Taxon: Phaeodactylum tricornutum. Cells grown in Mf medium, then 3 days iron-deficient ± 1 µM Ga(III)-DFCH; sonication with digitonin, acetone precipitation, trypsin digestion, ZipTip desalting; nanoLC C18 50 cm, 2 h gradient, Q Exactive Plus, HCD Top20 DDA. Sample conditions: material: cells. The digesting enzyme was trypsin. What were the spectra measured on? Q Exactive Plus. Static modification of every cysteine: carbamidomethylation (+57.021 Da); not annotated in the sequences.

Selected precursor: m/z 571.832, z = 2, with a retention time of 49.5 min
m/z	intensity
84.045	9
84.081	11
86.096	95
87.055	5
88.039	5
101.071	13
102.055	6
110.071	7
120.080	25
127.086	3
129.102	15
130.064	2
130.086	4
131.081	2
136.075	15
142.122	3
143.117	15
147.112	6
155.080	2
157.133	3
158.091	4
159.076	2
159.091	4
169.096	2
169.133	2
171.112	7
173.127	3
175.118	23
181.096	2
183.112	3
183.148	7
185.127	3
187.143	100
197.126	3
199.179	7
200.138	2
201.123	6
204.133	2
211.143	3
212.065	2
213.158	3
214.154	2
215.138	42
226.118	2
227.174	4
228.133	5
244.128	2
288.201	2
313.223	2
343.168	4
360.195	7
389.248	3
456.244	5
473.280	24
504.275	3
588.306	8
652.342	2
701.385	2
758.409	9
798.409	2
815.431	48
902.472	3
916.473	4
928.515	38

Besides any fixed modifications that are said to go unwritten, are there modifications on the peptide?
Nope.

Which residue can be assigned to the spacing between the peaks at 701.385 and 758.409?
The gap comes to 57.024. The residue that fits is glycine (G), residue mass 57.021.

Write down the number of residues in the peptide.
11 amino acid residues.

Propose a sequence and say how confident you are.
TIIGGLDIGQR
Match confidence: almost certain

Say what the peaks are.
a2 at 187.143 | imm L/I at 86.096 | y8 at 815.431 | b2 at 215.138 | y9 at 928.515 | y4 at 473.280 | y1 at 175.118 | IG-28 internal at 143.117 | imm Q at 101.071 | y7 at 758.409 | imm Q-17 at 84.045 | y5 at 588.306 | IG internal at 171.112 | y3 at 360.195 | II-28 internal at 199.179 | IGG internal at 228.133 | imm D at 88.039 | y9-17^2+ at 456.244 | y3-17 at 343.168 | y1-17 at 158.091 | II internal at 227.174 | b2-18 at 197.126 | y6 at 701.385 | y8-17 at 798.409

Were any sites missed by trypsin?
No missed cleavages.